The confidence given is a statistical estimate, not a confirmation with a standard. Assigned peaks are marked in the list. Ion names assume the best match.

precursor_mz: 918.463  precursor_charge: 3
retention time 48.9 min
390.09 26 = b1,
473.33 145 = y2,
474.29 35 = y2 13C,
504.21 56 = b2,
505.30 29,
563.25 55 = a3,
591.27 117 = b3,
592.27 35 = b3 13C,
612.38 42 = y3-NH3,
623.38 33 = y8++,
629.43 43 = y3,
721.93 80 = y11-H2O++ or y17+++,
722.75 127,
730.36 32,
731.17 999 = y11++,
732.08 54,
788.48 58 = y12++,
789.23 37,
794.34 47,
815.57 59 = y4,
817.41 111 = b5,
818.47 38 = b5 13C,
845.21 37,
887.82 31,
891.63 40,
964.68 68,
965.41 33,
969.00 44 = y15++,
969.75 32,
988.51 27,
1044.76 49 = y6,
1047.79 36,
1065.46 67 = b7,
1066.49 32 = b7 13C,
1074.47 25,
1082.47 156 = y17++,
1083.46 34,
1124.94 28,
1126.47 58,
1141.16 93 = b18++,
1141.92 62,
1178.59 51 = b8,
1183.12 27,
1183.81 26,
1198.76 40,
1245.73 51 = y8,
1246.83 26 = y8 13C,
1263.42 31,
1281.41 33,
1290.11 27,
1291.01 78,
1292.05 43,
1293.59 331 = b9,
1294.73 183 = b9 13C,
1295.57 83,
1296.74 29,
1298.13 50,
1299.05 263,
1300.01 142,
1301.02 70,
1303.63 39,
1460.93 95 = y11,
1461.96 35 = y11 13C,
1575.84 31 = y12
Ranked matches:
1) (tmt)-C(cam)NSPEFTLDGGTSNTQWRPK(tmt), 0.99
Chemical formula: C113[13C]8H187N31[15N]2O38S | Share of listed intensity explained: 64% | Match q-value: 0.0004 | Precursor neutral mass: 2752.367 Da

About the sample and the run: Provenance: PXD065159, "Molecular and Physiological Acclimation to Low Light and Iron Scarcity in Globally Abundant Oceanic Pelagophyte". Species of origin: Pelagomonas calceolata. Recorded for this sample: strain: CCMP1756; material: cells; medium: Aquil synthetic seawater; mixed conditions: iron replete, deplete and resupply at high and low light, day and night, plus pooled reference; fraction: 9. Digestion was done with trypsin. Spectra were recorded on LTQ Orbitrap Velos using CID fragmentation. Fragment masses are of low resolution, good to about 0.5 m/z.